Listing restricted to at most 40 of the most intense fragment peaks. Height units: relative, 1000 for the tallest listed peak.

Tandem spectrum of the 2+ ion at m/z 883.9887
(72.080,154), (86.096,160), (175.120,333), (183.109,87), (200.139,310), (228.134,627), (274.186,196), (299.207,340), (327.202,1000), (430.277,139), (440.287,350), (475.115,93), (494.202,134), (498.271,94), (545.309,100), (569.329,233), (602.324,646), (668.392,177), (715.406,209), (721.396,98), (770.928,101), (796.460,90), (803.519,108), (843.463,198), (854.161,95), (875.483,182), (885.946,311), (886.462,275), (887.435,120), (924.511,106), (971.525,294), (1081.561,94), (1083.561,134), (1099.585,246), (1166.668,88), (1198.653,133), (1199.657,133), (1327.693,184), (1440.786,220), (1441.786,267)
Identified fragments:
72.080 → immonium V
86.096 → immonium L/I
175.120 → y1+
200.139 → a2+
228.134 → b2+
274.186 → y2+
299.207 → a3+
327.202 → b3+
430.277 → y4+
440.287 → b4+
498.271 → QQQL internal
545.309 → y5+
569.329 → b5+
602.324 → y6+
668.392 → b6+
715.406 → y7+
796.460 → b7+
843.463 → y8+
875.483 → precursor-NH3++
924.511 → b8+
971.525 → y9+
1081.561 → y10-H2O+
1099.585 → y10+
1198.653 → y11+
1199.657 → y11+ M+1
1327.693 → y12+
1440.786 → y13+
1441.786 → y13+ M+1
Possible identities: {"NLVLEVQQQLGDGVVR": "99%"}
PTMs: none; Molecular formula: C76H131N23O25; Calculated mass: 1765.9686 Da; Mass error: -3.3 ppm; Explained intensity: 81%; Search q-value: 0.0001; Protein: ATP synthase subunit beta (atpD, G4SWW9); Location: 36-51; Species: Methylotuvimicrobium alcaliphilum; Neutral mass: 1765.963 Da; Stretches of unproven order: N1-L2, G13-V14

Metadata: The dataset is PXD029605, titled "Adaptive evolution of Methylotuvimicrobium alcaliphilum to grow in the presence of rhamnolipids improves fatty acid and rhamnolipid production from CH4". Sample source (organism): Methylotuvimicrobium alcaliphilum 20Z. The sample: material: cells; medium: Pi medium with methane. The proteins underwent trypsin digestion. Instrument | 6550 iFunnel Q-TOF LC/MS.